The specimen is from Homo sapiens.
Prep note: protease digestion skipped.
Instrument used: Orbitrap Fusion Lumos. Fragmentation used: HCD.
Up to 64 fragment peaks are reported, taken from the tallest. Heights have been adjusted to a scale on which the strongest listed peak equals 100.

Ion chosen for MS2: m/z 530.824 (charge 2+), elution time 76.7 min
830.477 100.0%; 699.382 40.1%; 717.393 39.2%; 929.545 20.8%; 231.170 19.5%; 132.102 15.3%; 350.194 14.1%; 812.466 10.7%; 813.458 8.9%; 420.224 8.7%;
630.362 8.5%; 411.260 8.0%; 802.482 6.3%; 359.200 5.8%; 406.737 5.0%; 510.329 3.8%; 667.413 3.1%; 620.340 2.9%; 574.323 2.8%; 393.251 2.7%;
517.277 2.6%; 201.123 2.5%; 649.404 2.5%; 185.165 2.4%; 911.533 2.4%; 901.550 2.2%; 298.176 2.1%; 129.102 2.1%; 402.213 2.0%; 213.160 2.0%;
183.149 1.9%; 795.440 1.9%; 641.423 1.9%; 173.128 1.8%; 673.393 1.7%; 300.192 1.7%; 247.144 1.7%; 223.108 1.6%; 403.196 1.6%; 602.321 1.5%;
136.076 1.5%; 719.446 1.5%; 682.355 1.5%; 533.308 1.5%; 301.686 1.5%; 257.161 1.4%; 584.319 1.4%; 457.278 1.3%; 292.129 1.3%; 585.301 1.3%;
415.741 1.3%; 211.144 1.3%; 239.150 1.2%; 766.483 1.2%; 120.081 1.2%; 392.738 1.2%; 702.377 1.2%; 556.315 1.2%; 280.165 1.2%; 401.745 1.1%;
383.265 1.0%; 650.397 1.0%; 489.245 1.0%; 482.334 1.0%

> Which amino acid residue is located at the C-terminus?
Residue: leucine or isoleucine (L/I).

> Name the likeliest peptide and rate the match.
KQYPISLVL (confidence 99%)

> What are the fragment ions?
{"132.102": "y1", "231.170": "y2", "641.423": "y6", "257.161": "b2", "420.224": "b3", "517.277": "b4", "630.362": "b5", "717.393": "b6", "359.200": "b6++", "830.477": "b7", "415.741": "b7++", "929.545": "b8", "213.160": "y2-H2O", "239.150": "b2-H2O", "402.213": "b3-H2O", "403.196": "b3-NH3", "699.382": "b6-H2O", "350.194": "b6-H2O++", "812.466": "b7-H2O", "406.737": "b7-H2O++", "911.533": "b8-H2O", "802.482": "a7", "901.550": "a8", "173.128": "int(IS-CO)", "183.149": "int(PI-CO)", "201.123": "int(IS)", "211.144": "int(PI)", "280.165": "int(PIS-H2O)", "292.129": "int(QY)", "298.176": "int(PIS)", "300.192": "int(SLV)", "411.260": "int(PISL)", "510.329": "int(PISLV)", "136.076": "imm. Y"}